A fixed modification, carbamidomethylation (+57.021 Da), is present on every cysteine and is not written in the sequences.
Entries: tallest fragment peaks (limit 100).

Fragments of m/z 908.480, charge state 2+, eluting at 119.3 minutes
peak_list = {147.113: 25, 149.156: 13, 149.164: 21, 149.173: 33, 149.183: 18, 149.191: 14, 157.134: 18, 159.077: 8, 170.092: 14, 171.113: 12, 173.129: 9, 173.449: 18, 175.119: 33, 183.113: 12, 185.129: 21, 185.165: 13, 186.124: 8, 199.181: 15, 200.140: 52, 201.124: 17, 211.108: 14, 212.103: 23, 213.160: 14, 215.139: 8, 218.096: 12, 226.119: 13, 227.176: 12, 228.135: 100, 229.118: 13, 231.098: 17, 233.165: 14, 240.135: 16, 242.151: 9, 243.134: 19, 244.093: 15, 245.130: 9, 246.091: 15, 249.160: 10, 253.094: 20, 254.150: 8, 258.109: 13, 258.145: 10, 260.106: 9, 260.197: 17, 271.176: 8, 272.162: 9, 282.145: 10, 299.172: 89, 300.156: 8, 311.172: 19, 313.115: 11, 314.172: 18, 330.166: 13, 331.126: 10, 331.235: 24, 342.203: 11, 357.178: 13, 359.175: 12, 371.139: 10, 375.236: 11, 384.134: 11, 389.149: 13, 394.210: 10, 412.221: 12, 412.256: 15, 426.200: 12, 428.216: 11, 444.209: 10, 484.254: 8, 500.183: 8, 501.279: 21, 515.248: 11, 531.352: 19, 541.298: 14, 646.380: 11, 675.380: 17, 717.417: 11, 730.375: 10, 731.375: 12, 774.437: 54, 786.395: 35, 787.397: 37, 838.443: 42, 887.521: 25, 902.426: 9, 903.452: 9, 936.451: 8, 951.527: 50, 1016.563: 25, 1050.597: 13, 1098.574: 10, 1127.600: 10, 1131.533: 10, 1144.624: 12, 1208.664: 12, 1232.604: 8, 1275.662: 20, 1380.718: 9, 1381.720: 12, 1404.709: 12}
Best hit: NLALEMQEIGADSIAIK (0.99)
Modifications: none | Molecular formula: C78H134N20O27S | Calculated monoisotopic mass: 1814.9448 Da | Share of listed intensity explained: 40% | Backbone bonds with an ion: 14 of 16 | Protein match: HMGL-like protein (oadA, D5RB19) | Protein positions: 158-174 | Taxon: Fusobacterium nucleatum | Observed mass: 1814.945 Da
Annotated peaks:
228.135: b2
299.172: b3
774.437: y8
200.140: a2
147.113: y1
1016.563: y10
887.521: y9
331.235: y3
1275.662: y12
531.352: y5
314.172: internal ALE
260.197: y2
412.256: b4
244.093: internal GAD
541.298: b5
211.108: b2-NH3
357.178: internal IGAD
389.149: internal EMQ
1144.624: y11
1404.709: y13
428.216: internal QEIG
646.380: y6
717.417: y7
1127.600: y11-NH3
371.139: internal EMQ-H2O
282.145: b3-NH3
331.126: internal GADS
242.151: internal IGA
272.162: internal SIA
271.176: a3
254.150: internal SIA-H2O
300.156: internal EIG

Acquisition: The origin of the sample is Fusobacterium nucleatum subsp. nucleatum ATCC 23726. Sample details: strain: ATCC 23726; material: cells; genome: NZ_CP028109.1. Protein cleavage by trypsin. Mass spectrometer Orbitrap Fusion, fragmentation HCD.